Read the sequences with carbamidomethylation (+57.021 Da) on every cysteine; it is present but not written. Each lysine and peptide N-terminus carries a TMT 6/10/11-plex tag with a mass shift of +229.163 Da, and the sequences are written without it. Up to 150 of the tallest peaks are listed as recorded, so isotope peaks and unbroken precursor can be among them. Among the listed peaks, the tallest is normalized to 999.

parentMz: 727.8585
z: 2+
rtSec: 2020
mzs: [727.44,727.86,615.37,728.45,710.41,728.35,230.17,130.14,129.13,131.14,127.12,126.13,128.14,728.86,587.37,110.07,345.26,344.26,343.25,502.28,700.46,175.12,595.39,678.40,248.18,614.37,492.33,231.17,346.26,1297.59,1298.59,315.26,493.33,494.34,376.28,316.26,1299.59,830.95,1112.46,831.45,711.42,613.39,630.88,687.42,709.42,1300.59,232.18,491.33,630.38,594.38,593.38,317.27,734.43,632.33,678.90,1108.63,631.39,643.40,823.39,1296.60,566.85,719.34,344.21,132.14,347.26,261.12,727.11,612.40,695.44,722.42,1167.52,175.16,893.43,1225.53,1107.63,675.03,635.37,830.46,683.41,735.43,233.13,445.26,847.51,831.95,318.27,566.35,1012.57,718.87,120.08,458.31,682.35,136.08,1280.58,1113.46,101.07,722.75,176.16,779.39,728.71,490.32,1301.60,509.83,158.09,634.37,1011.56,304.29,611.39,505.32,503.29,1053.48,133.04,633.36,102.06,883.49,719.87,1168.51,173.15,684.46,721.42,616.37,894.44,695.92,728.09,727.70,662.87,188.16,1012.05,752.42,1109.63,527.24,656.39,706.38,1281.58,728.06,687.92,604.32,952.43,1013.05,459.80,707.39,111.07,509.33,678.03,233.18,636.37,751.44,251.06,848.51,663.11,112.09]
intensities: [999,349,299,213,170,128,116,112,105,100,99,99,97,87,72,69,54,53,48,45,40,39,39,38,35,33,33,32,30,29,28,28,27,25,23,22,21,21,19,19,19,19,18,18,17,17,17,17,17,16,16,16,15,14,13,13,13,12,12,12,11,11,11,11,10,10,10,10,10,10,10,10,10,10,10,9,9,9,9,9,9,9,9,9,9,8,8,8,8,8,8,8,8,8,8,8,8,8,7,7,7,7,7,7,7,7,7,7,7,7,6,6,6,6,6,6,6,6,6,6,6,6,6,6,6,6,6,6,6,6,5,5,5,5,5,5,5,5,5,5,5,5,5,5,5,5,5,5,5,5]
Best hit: LCEFNCNIR (90%)
Mods: only the fixed ones | Chemical formula: C58[13C]4H100N17[15N]O18S2 | Error: +1.1 ppm | Intensity explained: 29% | Backbone bonds with an ion: 8 of 8 | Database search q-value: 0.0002 | Measured neutral mass: 1453.702 Da
Peak assignments: y1 +R = 175.12, y6 = 823.39, y7 +E = 952.43, y8 +C = 1112.46, b1 +L = 343.25, b3 +CE = 632.33, b4 +F = 779.39, b5 +N = 893.43, b6 +C = 1053.48, b7 +N = 1167.52, b8 +I = 1280.58, y1-NH3 = 158.09, a1 = 315.26, a3 = 604.32, prec-NH3 2+ = 719.34, prec 2+ = 727.86, E immonium = 102.06, R-NH3 immonium = 112.09, F immonium = 120.08, C(cam) immonium = 133.04, tag ion = 230.17, reporter ion = 126.13, reporter ion = 127.12, reporter ion = 128.14, reporter ion = 129.13, reporter ion = 130.14, reporter ion = 131.14, reporter ion M+1 = 132.14, tag ion M+1 = 231.17, b5 M+1 = 894.44, y8 M+1 = 1113.46, b8 M+1 = 1281.58

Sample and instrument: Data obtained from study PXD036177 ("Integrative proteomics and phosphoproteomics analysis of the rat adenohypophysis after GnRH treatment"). The analysed material came from Rattus norvegicus. Conditions of this sample: material: adenohypophysis; multiplexed conditions: negative control and GnRH (gonadorelin) treated. Digestion protease: trypsin. Spectra from Q Exactive HF, fragmentation method HCD.